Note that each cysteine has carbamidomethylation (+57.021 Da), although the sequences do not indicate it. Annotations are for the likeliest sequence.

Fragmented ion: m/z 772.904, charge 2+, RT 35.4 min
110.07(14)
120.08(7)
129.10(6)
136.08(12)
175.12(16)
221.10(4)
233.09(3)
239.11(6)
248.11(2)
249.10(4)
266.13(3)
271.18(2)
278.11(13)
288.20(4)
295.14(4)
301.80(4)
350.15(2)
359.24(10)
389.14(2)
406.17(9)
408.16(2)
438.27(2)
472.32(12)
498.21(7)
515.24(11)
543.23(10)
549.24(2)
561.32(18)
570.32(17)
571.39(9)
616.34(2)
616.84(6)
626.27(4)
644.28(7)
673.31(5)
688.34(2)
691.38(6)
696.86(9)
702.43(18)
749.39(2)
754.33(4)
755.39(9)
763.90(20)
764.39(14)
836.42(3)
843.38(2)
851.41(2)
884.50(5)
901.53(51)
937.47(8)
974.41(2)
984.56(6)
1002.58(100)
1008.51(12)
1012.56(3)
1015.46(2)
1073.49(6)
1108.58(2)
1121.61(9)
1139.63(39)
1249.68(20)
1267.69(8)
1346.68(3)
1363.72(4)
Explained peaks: 175.12: y(1); 288.20: y(2); 359.24: y(3); 472.32: y(4); 571.39: y(5); 702.43: y(6); 901.53: y(8); 1002.58: y(9); 1139.63: y(10); 570.32: y(10)^2; 1267.69: y(11); 691.38: y(12)^2; 278.11: b(2); 406.17: b(3); 543.23: b(4); 644.28: b(5); 843.38: b(7); 974.41: b(8); 1073.49: b(9); 271.18: y(2)-17; 884.50: y(8)-17; 984.56: y(9)-18; 1121.61: y(10)-18; 561.32: y(10)-18^2; 1249.68: y(11)-18; 1363.72: y(12)-18; 389.14: b(3)-17; 626.27: b(5)-18; 754.33: b(6)-18; 515.24: a(4); 763.90: precursor-18^2; 764.39: precursor-17^2; 221.10: int HT-18; 239.11: int HT; 266.13: int QH; 110.07: Imm-H; 136.08: Imm-Y
Possible identities:
1. YNQHTQAMVLAIR (almost certain, 99%)
PTMs: none | Theoretical neutral mass: 1543.7929 Da | Matched intensity: 81% | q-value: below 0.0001 | Observed mass: 1543.793 Da | Residues whose order the peaks leave open: Q6-A7

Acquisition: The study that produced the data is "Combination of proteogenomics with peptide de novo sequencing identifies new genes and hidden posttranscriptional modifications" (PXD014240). The analysed material came from Sordaria macrospora. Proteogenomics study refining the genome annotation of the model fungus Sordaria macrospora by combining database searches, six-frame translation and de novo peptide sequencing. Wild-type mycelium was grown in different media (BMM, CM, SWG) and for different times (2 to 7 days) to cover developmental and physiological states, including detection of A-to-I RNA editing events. Conditions of this sample: strain: R19027 (wild type); genotype: wild type; genome: PRJNA391581; material: mycelium; time: 7 days; medium: BMM liquid medium; method: trypsin digestion, pH 8. Digestion of the proteins employed trypsin.